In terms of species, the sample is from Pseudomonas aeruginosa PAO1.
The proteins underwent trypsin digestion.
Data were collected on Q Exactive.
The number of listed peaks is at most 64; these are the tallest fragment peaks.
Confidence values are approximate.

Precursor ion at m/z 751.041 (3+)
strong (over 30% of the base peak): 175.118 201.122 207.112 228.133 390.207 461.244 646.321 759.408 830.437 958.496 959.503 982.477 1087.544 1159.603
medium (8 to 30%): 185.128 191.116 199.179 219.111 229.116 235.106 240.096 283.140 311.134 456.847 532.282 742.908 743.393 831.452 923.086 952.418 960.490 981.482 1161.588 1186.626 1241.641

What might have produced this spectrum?
SFQANGFEALVEQALNAASQR - 99%

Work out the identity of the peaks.
175.118 (y1), 185.128 (int AL), 201.122 (int VE-CO), 207.112 (a2), 228.133 (int LN), 229.116 (int VE), 235.106 (b2), 390.207 (y3), 461.244 (y4), 532.282 (y5), 646.321 (y6), 759.408 (y7), 830.437 (y8), 952.418 (b9), 958.496 (y9), 1087.544 (y10)

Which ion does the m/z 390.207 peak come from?
mz=390.207; ion=y3; description=the last 3 residues (SQR), charge 1+